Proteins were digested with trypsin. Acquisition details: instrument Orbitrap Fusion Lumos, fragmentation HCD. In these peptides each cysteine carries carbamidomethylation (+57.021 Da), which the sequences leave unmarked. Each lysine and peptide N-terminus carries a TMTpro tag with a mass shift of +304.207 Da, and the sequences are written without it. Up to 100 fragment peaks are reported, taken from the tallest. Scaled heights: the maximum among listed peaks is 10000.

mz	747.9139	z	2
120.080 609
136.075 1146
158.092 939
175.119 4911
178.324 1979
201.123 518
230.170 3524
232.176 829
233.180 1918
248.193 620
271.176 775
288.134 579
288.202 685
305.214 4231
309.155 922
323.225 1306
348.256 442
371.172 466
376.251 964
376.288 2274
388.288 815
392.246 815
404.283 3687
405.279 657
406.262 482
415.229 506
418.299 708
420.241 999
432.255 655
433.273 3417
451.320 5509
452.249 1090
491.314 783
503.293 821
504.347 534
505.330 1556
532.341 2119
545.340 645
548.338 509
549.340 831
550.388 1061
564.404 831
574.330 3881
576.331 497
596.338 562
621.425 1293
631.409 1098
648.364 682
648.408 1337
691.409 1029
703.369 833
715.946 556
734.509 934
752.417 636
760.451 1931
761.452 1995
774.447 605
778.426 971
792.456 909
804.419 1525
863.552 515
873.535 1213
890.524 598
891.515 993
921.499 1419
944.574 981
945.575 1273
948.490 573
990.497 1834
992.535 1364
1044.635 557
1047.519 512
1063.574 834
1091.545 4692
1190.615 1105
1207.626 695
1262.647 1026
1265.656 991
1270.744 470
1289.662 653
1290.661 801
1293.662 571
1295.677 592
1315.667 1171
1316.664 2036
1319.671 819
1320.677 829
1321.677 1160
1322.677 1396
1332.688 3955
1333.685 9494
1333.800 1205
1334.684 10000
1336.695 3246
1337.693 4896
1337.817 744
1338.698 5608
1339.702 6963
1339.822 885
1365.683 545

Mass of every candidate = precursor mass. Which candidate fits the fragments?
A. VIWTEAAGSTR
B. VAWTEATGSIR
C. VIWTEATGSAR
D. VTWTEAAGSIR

D = VTWTEAAGSIR. Matched b and y ions: 3 for A, 7 for B, 3 for C and 17 for D.

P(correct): 0.99
Annotation: {"158.092": "y1-NH3", "175.119": "y1", "271.176": "y2-NH3", "288.202": "y2", "305.214": "whole tag", "376.288": "a1", "404.283": "b1", "415.229": "y4-NH3", "432.255": "y4", "503.293": "y5", "505.330": "b2", "574.330": "y6", "691.409": "b3", "703.369": "y7", "774.447": "b4-H2O", "792.456": "b4", "804.419": "y8", "921.499": "b5", "990.497": "y9", "992.535": "b6", "1063.574": "b7", "1091.545": "y10", "1207.626": "b9"}